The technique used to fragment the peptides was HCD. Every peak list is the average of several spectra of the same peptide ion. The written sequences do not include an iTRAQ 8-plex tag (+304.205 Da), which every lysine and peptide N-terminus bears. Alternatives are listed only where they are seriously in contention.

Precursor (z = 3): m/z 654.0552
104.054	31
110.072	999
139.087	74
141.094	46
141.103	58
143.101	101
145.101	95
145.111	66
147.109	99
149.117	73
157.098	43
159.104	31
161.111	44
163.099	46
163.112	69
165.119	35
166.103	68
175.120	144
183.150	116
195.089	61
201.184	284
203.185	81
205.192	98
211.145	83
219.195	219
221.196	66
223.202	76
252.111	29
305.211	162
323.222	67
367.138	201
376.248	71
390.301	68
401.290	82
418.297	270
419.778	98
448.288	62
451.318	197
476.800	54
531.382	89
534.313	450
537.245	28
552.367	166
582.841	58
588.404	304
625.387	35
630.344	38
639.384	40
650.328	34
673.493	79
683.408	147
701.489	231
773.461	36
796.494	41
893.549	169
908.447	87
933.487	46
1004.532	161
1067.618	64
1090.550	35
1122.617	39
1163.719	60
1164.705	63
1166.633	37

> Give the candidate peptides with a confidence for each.
IIGIHGGDPLMTK
Chance of being right: 99%
Alternatives: none

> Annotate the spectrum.
451.318 = y1 +K | 552.367 = y2 +T | 683.408 = y3 +M | 796.494 = y4 +L | 893.549 = y5 +P | 1122.617 = y8 +GGD | 630.344 = y9^2 +H | 418.297 = b1 +I | 531.382 = b2 +I | 588.404 = b3 +G | 701.489 = b4 +I | 419.778 = b5^2 +H | 448.288 = b6^2 +G | 476.800 = b7^2 +G | 1067.618 = b8 +D | 534.313 = b8^2 | 582.841 = b9^2 +P | 639.384 = b10^2 +L | 390.301 = a1 | 673.493 = a4 | 183.150 = internal PL-CO | 195.089 = internal HG | 211.145 = internal PL | 252.111 = internal HGG | 367.138 = internal HGGD | 104.054 = immonium M | 110.072 = immonium H | 305.211 = whole tag